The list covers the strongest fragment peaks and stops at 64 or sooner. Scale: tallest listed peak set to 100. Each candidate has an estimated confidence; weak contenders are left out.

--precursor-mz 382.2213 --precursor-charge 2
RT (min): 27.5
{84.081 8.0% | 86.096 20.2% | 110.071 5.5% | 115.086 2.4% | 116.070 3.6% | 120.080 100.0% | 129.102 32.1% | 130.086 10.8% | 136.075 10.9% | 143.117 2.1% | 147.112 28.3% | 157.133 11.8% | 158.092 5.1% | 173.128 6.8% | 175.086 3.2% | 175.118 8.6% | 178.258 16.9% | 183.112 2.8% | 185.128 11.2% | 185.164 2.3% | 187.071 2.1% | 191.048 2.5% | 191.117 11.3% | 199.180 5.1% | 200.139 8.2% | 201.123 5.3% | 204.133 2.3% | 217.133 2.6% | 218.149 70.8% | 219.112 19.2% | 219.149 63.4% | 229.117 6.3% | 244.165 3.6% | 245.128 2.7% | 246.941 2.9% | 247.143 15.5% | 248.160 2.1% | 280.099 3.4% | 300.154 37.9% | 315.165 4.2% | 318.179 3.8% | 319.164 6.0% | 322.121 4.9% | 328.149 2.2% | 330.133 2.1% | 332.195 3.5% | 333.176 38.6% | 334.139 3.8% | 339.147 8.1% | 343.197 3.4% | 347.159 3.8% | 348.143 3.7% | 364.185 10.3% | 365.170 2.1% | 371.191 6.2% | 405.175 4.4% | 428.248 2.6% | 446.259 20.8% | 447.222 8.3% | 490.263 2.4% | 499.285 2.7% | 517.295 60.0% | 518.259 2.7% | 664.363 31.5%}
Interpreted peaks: 147.112 = y1 +K, 218.149 = y2 +A, 333.176 = y3 +D, 446.259 = y4 +L, 517.295 = y5 +A, 664.363 = y6 +F, 247.143 = b2 +VF, 318.179 = b3 +A, 129.102 = y1-H2O, 130.086 = y1-NH3, 200.139 = y2-H2O, 201.123 = y2-NH3, 315.165 = y3-H2O, 428.248 = y4-H2O, 499.285 = y5-H2O, 219.149 = a2, 157.133 = internal-AL-CO, 185.128 = internal-AL, 187.071 = internal-DA, 191.117 = internal-FA-CO, 219.112 = internal-FA, 229.117 = internal-LD, 300.154 = internal-ALD, 332.195 = internal-FAL, 371.191 = internal-ALDA, 447.222 = internal-FALD, 84.081 = imm K-NH3, 86.096 = imm L/I, 120.080 = imm F
Sequences that fit:
1. VFALDAK 99%
Molecular formula: C36H58N8O10
Error: +0.6 ppm
Backbone bonds with an ion: 6 of 6
Order not shown by the fragments: none

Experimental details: Proteolysis was carried out with trypsin. Precursors were fragmented using HCD; instrument: Orbitrap Fusion Lumos.